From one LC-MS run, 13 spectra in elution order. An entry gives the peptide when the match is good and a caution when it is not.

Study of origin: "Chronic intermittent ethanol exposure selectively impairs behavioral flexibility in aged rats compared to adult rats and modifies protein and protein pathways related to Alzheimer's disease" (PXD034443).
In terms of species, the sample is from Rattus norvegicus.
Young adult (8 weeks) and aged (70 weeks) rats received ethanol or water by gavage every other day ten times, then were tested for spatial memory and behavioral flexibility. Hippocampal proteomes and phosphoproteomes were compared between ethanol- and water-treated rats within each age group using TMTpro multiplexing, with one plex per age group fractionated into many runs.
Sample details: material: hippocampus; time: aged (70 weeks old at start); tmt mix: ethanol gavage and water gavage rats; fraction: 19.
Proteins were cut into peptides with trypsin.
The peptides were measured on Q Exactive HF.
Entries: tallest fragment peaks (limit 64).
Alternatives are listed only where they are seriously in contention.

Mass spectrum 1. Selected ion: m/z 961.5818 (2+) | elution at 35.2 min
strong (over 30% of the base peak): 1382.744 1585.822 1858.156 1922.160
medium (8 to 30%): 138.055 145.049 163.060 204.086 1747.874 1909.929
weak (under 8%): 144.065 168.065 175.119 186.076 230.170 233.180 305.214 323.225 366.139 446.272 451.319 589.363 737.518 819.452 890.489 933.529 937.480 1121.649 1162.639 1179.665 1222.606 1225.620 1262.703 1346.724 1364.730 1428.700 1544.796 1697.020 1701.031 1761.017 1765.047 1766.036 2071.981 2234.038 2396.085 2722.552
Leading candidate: (tmtpro)-K(tmtpro)LSSAM(ox)SAAK(tmtpro) [60%] / something else [40%]
Annotation: intact tag = 305.214 | y1 = 451.319 | b1 = 737.518 | y9-CH4SO = 1121.649 | p = 1922.160

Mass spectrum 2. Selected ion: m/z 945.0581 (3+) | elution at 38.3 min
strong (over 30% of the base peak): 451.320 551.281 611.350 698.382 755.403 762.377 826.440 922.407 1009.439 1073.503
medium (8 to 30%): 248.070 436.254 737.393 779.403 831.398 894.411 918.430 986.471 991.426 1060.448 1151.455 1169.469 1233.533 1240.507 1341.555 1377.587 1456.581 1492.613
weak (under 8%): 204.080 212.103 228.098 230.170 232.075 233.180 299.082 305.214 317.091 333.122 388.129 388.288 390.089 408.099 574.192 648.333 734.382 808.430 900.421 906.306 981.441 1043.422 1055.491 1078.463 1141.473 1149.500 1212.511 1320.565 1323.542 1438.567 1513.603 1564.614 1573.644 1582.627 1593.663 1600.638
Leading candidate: (tmtpro)-MDPNC(cam)SC(cam)ATDGSC(cam)SC(cam)AGSC(cam)K(tmtpro) [99%]
PTMs: a TMTpro tag on the N-terminus, carbamidomethylation on C5, carbamidomethylation on C7, carbamidomethylation on C13, carbamidomethylation on C15, carbamidomethylation on C19 and a TMTpro tag on K20
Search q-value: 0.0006
Order not fixed by the main ion series: none
Annotation: int C(cam)A-CO = 204.080 | int PN = 212.103 | int C(cam)A = 232.075 | int C(cam)S = 248.070 | intact tag = 305.214 | int C(cam)AT = 333.122 | int C(cam)SC(cam)-H2O = 390.089 | int C(cam)SC(cam) = 408.099 | b1 = 436.254 | y1 = 451.320 | b2 = 551.281 | y2 = 611.350 | b3 = 648.333 | y3 = 698.382 | a4 = 734.382 | y4-H2O = 737.393 | y4 = 755.403 | b4 = 762.377 | y5-H2O = 808.430 | y5 = 826.440 | a5 = 894.411 | b5 = 922.407 | a6 = 981.441 | y6 = 986.471 | b6-H2O = 991.426 | b6 = 1009.439 | y7-H2O = 1055.491 | y7 = 1073.503 | a7 = 1141.473 | b7-H2O = 1151.455 | b7 = 1169.469 | a8 = 1212.511 | y8 = 1233.533 | b8 = 1240.507 | y9 = 1320.565 | b9-H2O = 1323.542 | b9 = 1341.555 | y10 = 1377.587 | b10-H2O = 1438.567 | b10 = 1456.581 | y11 = 1492.613 | b11 = 1513.603 | b12-H2O = 1582.627 | y12 = 1593.663 | b12 = 1600.638

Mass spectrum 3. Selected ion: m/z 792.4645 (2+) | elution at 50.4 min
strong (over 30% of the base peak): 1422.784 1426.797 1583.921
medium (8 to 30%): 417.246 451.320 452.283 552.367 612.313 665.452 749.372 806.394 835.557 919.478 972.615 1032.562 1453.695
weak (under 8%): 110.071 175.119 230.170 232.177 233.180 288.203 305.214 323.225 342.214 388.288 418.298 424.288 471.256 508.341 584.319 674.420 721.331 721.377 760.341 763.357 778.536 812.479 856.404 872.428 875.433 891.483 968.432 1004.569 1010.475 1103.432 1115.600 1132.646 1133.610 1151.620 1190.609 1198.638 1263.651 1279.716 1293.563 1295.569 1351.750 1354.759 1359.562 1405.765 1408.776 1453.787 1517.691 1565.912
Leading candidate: (tmtpro)-FC(cam)HGILTK(tmtpro) [99%]
PTMs: a TMTpro tag on the N-terminus, carbamidomethylation on C2 and a TMTpro tag on K8
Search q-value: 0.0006
Order not fixed by the main ion series: none
Annotation: H immonium = 110.071 | intact tag = 305.214 | a1 = 424.288 | y1 = 451.320 | b1 = 452.283 | y2 = 552.367 | a2 = 584.319 | b2 = 612.313 | y3 = 665.452 | a3 = 721.377 | b3 = 749.372 | y4 = 778.536 | b4 = 806.394 | y5 = 835.557 | a5 = 891.483 | b5 = 919.478 | y6 = 972.615 | a6 = 1004.569 | b6 = 1032.562 | b7-H2O = 1115.600 | y7 = 1132.646 | b7 = 1133.610 | p = 1583.921

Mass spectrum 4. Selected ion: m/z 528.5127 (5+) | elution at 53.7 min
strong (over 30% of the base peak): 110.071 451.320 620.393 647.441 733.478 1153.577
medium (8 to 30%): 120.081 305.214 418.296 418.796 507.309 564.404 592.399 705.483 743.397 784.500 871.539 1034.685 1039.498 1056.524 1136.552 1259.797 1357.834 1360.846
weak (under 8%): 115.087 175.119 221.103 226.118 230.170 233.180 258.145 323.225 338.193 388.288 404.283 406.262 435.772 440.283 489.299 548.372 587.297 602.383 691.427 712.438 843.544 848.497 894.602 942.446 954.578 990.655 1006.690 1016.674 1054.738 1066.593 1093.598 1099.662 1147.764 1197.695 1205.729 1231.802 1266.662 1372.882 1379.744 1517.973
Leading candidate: (tmtpro)-VK(tmtpro)PTPQLLPPTDRPMSPR [99%]
PTMs: a TMTpro tag on the N-terminus and a TMTpro tag on K2
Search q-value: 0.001
Order not fixed by the main ion series: P3-T4, P5-Q6, P10-D12, P14-P17
Annotation: y1 = 175.119 | intact tag = 305.214 | b1 = 404.283 | b2²⁺ = 418.796 | y5 = 587.297 | y6 = 743.397 | y8-NH3 = 942.446 | a4 = 1006.690 | b4-H2O = 1016.674 | b4 = 1034.685 | y9-NH3 = 1039.498 | y9 = 1056.524 | y10-NH3 = 1136.552 | y10 = 1153.577 | a6 = 1231.802 | b6 = 1259.797 | y11 = 1266.662 | b7 = 1372.882 | y12 = 1379.744

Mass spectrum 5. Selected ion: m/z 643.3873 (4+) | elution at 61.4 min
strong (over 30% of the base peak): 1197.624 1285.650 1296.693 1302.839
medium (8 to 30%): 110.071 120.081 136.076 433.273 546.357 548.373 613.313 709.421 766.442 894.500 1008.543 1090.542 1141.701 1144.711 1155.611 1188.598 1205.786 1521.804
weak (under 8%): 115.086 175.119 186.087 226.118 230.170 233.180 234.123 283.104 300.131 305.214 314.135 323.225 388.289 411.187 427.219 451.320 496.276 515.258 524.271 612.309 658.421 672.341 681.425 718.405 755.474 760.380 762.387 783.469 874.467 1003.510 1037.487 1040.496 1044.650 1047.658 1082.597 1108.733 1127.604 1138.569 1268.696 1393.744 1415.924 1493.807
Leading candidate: (tmtpro)-QIYGQNFIPPK(tmtpro)QPK(tmtpro) [99%]
PTMs: a TMTpro tag on the N-terminus, a TMTpro tag on K11 and a TMTpro tag on K14
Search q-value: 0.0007
Order not fixed by the main ion series: K11-Q12
Annotation: F immonium = 120.081 | Y immonium = 136.076 | int GQ = 186.087 | int QP = 226.118 | int GQN = 300.131 | intact tag = 305.214 | b1 = 433.273 | y1 = 451.320 | b2 = 546.357 | y2 = 548.373 | y3-H2O = 658.421 | a3 = 681.425 | b3 = 709.421 | int PPK(tmtpro)Q = 755.474 | b4 = 766.442 | b5 = 894.500 | b6 = 1008.543 | y4 = 1108.733 | b7 = 1155.611 | y5 = 1205.786 | b8 = 1268.696 | y6 = 1302.839 | y7 = 1415.924

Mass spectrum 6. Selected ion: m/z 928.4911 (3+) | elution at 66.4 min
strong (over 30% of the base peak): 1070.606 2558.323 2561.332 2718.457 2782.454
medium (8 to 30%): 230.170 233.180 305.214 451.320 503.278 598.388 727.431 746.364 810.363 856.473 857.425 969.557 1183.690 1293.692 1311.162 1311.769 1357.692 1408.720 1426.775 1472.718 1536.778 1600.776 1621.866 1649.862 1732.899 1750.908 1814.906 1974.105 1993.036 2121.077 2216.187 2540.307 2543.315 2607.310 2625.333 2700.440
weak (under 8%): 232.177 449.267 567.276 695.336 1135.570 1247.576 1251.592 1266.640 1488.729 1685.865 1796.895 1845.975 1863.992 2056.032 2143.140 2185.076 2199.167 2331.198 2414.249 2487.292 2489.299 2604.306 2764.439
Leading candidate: (tmtpro)-M(ox)DQDK(tmtpro)DDQITLEEFK(tmtpro) [99%]
PTMs: a TMTpro tag on the N-terminus, oxidation on M1, a TMTpro tag on K5 and a TMTpro tag on K15
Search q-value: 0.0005
Order not fixed by the main ion series: M1-D2, K5-D6
Annotation: intact tag = 305.214 | y1 = 451.320 | b2-CH4SO = 503.278 | b2 = 567.276 | y2 = 598.388 | b3 = 695.336 | y3 = 727.431 | b4-CH4SO = 746.364 | b4 = 810.363 | y4 = 856.473 | y5 = 969.557 | y6 = 1070.606 | y7 = 1183.690 | b6-CH4SO = 1293.692 | b6 = 1357.692 | b7-CH4SO = 1408.720 | y9 = 1426.775 | b7 = 1472.718 | b8-CH4SO = 1536.778 | b8 = 1600.776 | b9-CH4SO = 1649.862 | b10-CH4SO = 1750.908 | b10-H2O = 1796.895 | b10 = 1814.906 | b11-CH4SO = 1863.992 | y11 = 1974.105 | b12-CH4SO = 1993.036 | y13-H2O = 2199.167

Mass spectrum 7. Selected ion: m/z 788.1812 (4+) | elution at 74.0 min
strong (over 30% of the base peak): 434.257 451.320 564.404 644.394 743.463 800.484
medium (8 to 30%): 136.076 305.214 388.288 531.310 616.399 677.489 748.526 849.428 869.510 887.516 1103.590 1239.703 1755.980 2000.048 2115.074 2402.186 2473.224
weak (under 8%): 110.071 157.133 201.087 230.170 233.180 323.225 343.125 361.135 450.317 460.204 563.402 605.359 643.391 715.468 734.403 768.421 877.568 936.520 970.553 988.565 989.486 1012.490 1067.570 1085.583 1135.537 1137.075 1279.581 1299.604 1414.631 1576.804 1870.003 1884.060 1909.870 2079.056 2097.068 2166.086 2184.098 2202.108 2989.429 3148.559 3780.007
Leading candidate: (tmtpro)-EPIVGSTDYGK(tmtpro)DEDSAEALLK(tmtpro) [99%]
PTMs: a TMTpro tag on the N-terminus, a TMTpro tag on K11 and a TMTpro tag on K21
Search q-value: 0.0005
Order not fixed by the main ion series: G10-K11, D12-E13
Annotation: Y immonium = 136.076 | int AE = 201.087 | intact tag = 305.214 | int GSTD = 361.135 | b1 = 434.257 | y1 = 451.320 | b2 = 531.310 | y2 = 564.404 | int GK(tmtpro)D = 605.359 | a3 = 616.399 | b3 = 644.394 | y3 = 677.489 | a4 = 715.468 | int GK(tmtpro)DE = 734.403 | b4 = 743.463 | y4 = 748.526 | int DYGK(tmtpro) = 768.421 | b5 = 800.484 | b6-H2O = 869.510 | y5 = 877.568 | b6 = 887.516 | b7-H2O = 970.553 | b7 = 988.565 | b8-H2O = 1085.583 | b8 = 1103.590 | b16²⁺ = 1137.075 | b11 = 1755.980 | y12 = 1884.060 | b13 = 2000.048 | b14-H2O = 2097.068 | b14 = 2115.074 | b15-H2O = 2184.098 | b15 = 2202.108 | b17 = 2402.186 | b18 = 2473.224

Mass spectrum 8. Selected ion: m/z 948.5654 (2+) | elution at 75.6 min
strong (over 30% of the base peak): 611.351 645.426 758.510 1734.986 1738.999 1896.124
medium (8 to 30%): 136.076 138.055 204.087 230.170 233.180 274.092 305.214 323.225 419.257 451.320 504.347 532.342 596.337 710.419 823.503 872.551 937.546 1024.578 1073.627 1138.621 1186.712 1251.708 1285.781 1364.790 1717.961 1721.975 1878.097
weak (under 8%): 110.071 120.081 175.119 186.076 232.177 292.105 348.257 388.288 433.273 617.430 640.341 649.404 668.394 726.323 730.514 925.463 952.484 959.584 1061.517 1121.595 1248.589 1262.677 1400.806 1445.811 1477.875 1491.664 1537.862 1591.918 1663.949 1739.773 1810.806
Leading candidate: (tmtpro)-NILINSNLVC(cam)K(tmtpro) [99%]
PTMs: a TMTpro tag on the N-terminus, carbamidomethylation on C10 and a TMTpro tag on K11
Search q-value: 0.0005
Order not fixed by the main ion series: none
Annotation: intact tag = 305.214 | b1 = 419.257 | y1 = 451.320 | a2 = 504.347 | b2 = 532.342 | y2 = 611.351 | a3 = 617.430 | b3 = 645.426 | y3 = 710.419 | a4 = 730.514 | b4 = 758.510 | y4 = 823.503 | b5 = 872.551 | y5 = 937.546 | b6 = 959.584 | y6 = 1024.578 | b7 = 1073.627 | y7-NH3 = 1121.595 | y7 = 1138.621 | b8 = 1186.712 | y8 = 1251.708 | b9 = 1285.781 | y9 = 1364.790 | b10 = 1445.811 | y10 = 1477.875 | p = 1896.124

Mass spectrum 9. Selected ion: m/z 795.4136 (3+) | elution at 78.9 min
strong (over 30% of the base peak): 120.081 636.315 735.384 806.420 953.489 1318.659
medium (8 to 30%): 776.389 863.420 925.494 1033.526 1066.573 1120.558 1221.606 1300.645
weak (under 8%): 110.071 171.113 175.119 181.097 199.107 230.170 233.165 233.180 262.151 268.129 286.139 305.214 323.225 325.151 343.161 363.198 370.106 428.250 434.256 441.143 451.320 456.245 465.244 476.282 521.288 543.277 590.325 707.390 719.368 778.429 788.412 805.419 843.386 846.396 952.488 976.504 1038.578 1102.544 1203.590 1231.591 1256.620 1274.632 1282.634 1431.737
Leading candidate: (tmtpro)-ESDVAFIPTSGLSGENLTSR [99%]
PTMs: a TMTpro tag on the N-terminus
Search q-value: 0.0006
Order not fixed by the main ion series: none
Annotation: F immonium = 120.081 | int VA = 171.113 | y1 = 175.119 | int PT-H2O = 181.097 | int PT = 199.107 | y2 = 262.151 | int DVA = 286.139 | intact tag = 305.214 | int PTSG = 343.161 | y3 = 363.198 | b1 = 434.256 | int PTSGL = 456.245 | y4 = 476.282 | b2 = 521.288 | int PTSGLS = 543.277 | y5 = 590.325 | b3 = 636.315 | a4 = 707.390 | y6 = 719.368 | b4 = 735.384 | y7 = 776.389 | a5 = 778.429 | b5-H2O = 788.412 | b5 = 806.420 | y8-NH3 = 846.396 | y8 = 863.420 | a6 = 925.494 | b6 = 953.489 | y9 = 976.504 | y10 = 1033.526 | a7 = 1038.578 | b7 = 1066.573 | y11-H2O = 1102.544 | y11 = 1120.558 | y12-H2O = 1203.590 | y12 = 1221.606 | y13-H2O = 1300.645 | y13 = 1318.659 | y14 = 1431.737

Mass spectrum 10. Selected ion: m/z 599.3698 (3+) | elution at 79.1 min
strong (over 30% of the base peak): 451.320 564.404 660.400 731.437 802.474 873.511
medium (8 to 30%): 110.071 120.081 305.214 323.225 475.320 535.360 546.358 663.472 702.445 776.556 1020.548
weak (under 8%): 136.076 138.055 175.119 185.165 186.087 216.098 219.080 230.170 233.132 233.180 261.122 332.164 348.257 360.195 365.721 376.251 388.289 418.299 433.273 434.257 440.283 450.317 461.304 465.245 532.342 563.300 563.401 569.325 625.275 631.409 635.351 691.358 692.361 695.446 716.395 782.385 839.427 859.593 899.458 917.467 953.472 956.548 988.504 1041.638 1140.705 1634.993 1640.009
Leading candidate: (tmtpro)-AVANAAAM(ox)LVLK(tmtpro) [99%]
PTMs: a TMTpro tag on the N-terminus, oxidation on M8 and a TMTpro tag on K12
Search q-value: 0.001
Order not fixed by the main ion series: none
Annotation: int AN = 186.087 | int AM(ox) = 219.080 | intact tag = 305.214 | int AM(ox)L = 332.164 | a1 = 348.257 | int M(ox)LV = 360.195 | b1 = 376.251 | y1 = 451.320 | b2 = 475.320 | b3 = 546.358 | y2 = 564.404 | b4 = 660.400 | y3 = 663.472 | b5 = 731.437 | y4 = 776.556 | b6 = 802.474 | y5-CH4SO = 859.593 | b7 = 873.511 | b8-CH4SO = 956.548 | b8 = 1020.548

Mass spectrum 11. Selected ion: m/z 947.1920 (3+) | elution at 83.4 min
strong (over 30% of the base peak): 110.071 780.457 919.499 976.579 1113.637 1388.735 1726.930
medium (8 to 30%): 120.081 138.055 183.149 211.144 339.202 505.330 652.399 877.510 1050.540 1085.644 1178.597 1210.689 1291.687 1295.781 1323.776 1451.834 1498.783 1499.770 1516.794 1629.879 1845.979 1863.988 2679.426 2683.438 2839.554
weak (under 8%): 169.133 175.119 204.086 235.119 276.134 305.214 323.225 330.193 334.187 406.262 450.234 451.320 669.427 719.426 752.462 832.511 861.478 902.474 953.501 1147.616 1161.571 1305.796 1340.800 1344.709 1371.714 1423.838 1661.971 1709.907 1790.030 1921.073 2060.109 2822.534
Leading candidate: (tmtpro)-TVFQPVHPIQPIQMPAFTTVQR [99%]
PTMs: a TMTpro tag on the N-terminus
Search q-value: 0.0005
Order not fixed by the main ion series: P15-Q21
Annotation: H immonium = 110.071 | F immonium = 120.081 | y1 = 175.119 | int PI-CO = 183.149 | int PI = 211.144 | int HP = 235.119 | int FQ = 276.134 | intact tag = 305.214 | int PVH = 334.187 | int PIQ = 339.202 | b1 = 406.262 | b2 = 505.330 | b3 = 652.399 | a4 = 752.462 | b4 = 780.457 | b5 = 877.510 | y8-NH3 = 902.474 | y8 = 919.499 | b6 = 976.579 | y9 = 1050.540 | a7 = 1085.644 | b7 = 1113.637 | y10-NH3 = 1161.571 | y10 = 1178.597 | b8 = 1210.689 | y11 = 1291.687 | a9 = 1295.781 | b9 = 1323.776 | y12-NH3 = 1371.714 | y12 = 1388.735 | a10 = 1423.838 | b10 = 1451.834 | y13-H2O = 1498.783 | y13-NH3 = 1499.770 | y13 = 1516.794 | y14 = 1629.879 | b12 = 1661.971 | y15-NH3 = 1709.907 | y15 = 1726.930 | b13 = 1790.030 | y16-H2O = 1845.979 | y16 = 1863.988 | b14 = 1921.073 | y18 = 2060.109 | p = 2839.554

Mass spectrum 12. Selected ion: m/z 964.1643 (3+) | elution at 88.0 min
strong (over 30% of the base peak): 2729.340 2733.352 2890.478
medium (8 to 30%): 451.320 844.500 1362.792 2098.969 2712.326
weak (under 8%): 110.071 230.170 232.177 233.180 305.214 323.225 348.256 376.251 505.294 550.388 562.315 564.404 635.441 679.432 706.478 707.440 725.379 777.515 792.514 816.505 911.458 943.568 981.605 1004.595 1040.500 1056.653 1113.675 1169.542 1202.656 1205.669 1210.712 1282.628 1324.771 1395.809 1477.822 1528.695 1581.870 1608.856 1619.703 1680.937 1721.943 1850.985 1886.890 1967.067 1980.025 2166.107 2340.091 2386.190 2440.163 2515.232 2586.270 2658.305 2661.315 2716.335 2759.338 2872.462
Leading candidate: (tmtpro)-AEGYWEELMDTTRPDIEVK(tmtpro) [99%]
PTMs: a TMTpro tag on the N-terminus and a TMTpro tag on K19
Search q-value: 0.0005
Order not fixed by the main ion series: T11-R13, P14-D15
Annotation: intact tag = 305.214 | a1 = 348.256 | b1 = 376.251 | y1 = 451.320 | b2 = 505.294 | y2 = 550.388 | b3 = 562.315 | y3 = 679.432 | b4 = 725.379 | y4 = 792.514 | b5 = 911.458 | y6 = 1004.595 | b6 = 1040.500 | b7 = 1169.542 | b8 = 1282.628 | y9 = 1362.792 | y10 = 1477.822 | b10 = 1528.695 | y11 = 1608.856 | y12 = 1721.943 | y13 = 1850.985 | b13 = 1886.890 | y14 = 1980.025 | b15 = 2098.969 | y15 = 2166.107 | y17 = 2386.190 | b18 = 2440.163 | y18 = 2515.232 | p = 2890.478

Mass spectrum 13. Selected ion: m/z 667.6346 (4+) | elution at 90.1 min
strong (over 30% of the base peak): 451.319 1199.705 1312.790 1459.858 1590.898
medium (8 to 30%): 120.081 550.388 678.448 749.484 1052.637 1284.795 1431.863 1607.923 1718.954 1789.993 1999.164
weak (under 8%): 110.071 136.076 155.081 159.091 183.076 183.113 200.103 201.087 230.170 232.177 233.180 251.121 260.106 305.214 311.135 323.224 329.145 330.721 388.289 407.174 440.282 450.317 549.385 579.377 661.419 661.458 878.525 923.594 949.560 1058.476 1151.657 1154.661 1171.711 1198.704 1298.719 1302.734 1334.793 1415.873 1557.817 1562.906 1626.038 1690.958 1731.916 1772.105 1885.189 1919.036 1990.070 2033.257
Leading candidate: (tmtpro)-K(tmtpro)WEFIFMQAEAQVK(tmtpro) [99%]
PTMs: a TMTpro tag on the N-terminus, a TMTpro tag on K1 and a TMTpro tag on K14
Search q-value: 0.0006
Order not fixed by the main ion series: K1-W2
Annotation: F immonium = 120.081 | W immonium = 159.091 | int AE-H2O = 183.076 | int QA = 200.103 | int AE = 201.087 | int MQ = 260.106 | intact tag = 305.214 | int QAE-H2O = 311.135 | int QAE = 329.145 | int FMQ = 407.174 | y1 = 451.319 | y2 = 550.388 | y3-NH3 = 661.419 | y3 = 678.448 | y4 = 749.484 | y5 = 878.525 | b2 = 923.594 | y6 = 949.560 | b3 = 1052.637 | a4 = 1171.711 | b4 = 1199.705 | a5 = 1284.795 | b5 = 1312.790 | a6 = 1431.863 | b6 = 1459.858 | a7 = 1562.906 | b7 = 1590.898 | a8 = 1690.958 | b8 = 1718.954 | b9 = 1789.993 | b10 = 1919.036 | b11 = 1990.070